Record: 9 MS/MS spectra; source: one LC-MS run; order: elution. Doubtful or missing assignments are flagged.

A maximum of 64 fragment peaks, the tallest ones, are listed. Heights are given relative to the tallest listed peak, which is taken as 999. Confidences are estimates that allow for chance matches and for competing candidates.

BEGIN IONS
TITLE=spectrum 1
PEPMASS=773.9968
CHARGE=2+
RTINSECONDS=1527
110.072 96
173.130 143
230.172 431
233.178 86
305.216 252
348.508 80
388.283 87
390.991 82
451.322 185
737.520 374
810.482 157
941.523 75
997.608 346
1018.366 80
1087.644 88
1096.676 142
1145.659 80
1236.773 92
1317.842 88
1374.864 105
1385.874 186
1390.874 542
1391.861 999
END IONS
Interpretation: no confident match

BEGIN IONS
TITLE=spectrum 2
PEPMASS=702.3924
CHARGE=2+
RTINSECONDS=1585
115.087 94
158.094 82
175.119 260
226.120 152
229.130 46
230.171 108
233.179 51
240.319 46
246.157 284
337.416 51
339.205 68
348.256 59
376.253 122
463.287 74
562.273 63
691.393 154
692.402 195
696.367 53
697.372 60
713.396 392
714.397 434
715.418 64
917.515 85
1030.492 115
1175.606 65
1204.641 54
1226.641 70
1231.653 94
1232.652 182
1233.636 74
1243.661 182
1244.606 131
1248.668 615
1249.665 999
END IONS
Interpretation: unassigned

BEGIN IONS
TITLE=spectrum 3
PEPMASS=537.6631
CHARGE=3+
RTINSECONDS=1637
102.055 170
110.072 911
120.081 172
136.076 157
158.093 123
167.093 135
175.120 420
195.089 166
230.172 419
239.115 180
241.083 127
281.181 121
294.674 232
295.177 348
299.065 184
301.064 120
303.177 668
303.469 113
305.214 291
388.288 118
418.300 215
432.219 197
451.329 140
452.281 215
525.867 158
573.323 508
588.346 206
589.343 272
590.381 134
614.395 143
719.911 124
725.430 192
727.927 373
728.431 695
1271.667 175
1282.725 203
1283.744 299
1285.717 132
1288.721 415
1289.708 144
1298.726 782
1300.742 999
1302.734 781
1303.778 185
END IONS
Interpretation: [TMTpro]-ILSK[TMTpro]EEQR, 0.80
Identified fragments: y2 = 303.177, y1 = 175.120, tag ion = 305.214, b1 = 418.300, y7-18^2+ = 588.346, y3 = 432.219, imm(E) = 102.055, b4^2+ = 525.867, b5^2+ = 590.381, y1-17 = 158.093

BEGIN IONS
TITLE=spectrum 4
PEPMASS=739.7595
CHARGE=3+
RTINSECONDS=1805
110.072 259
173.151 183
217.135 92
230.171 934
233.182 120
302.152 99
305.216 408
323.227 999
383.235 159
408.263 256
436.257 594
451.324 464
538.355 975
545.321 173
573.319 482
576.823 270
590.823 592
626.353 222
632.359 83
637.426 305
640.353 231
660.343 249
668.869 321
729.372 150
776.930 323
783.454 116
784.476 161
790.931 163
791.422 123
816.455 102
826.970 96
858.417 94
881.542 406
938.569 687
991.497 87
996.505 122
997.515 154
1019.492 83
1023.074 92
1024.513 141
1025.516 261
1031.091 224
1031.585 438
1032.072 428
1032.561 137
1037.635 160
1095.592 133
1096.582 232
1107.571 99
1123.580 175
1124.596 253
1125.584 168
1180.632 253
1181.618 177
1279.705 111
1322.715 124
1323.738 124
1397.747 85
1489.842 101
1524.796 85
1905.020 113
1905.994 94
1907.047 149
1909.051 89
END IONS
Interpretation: [TMTpro]-LM[Oxidation]C[Carbamidomethyl]ERLRLSTWK[TMTpro], 0.45
Identified fragments: y5 = 938.569, y1 = 451.324, tag ion = 305.216, b7^2+ = 640.353, b10^2+ = 790.931, b7 = 1279.705, y10^2+ = 826.970

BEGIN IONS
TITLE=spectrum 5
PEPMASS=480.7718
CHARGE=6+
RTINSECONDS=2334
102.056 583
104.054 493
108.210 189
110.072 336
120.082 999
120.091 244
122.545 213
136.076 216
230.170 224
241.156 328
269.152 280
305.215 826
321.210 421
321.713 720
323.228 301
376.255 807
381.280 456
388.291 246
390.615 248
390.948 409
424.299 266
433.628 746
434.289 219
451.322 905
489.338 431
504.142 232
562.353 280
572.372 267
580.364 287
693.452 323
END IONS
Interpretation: unknown

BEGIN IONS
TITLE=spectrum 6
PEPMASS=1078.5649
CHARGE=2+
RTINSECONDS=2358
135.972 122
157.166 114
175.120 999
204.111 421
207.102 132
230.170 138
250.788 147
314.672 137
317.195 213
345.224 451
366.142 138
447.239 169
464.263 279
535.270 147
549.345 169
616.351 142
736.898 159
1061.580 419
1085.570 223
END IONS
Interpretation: not identified

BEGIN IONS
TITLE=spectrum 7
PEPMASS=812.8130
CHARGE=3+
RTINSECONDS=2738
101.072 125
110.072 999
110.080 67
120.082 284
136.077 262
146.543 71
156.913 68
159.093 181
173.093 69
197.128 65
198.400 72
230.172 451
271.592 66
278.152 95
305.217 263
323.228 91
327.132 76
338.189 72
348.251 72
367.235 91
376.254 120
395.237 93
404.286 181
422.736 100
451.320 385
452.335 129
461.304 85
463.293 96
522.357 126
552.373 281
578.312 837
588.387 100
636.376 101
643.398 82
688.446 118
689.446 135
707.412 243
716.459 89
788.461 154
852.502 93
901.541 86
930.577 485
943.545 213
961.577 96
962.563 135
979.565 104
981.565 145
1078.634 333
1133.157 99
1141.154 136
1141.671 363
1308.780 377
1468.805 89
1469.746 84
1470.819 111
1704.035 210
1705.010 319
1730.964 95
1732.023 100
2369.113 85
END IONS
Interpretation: no reliable match

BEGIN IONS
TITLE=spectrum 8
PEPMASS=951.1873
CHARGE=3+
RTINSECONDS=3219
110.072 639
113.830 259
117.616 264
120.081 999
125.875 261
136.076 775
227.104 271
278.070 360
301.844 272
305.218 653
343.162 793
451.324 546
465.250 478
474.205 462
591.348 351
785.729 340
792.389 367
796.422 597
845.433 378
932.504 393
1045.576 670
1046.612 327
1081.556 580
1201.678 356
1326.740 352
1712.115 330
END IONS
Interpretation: no confident match

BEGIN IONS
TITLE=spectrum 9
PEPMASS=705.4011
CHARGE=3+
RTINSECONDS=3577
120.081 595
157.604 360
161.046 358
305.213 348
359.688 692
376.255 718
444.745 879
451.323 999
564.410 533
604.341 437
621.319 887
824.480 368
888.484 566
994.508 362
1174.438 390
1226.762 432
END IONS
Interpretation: none found

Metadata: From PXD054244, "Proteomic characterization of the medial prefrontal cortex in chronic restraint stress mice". Sample source (organism): Mus musculus. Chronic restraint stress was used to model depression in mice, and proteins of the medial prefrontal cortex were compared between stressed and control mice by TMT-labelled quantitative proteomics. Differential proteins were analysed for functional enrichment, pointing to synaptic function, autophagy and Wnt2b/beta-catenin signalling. Sample conditions: material: medial prefrontal cortex. Protease for the digest: trypsin. Spectra from Orbitrap Fusion Lumos.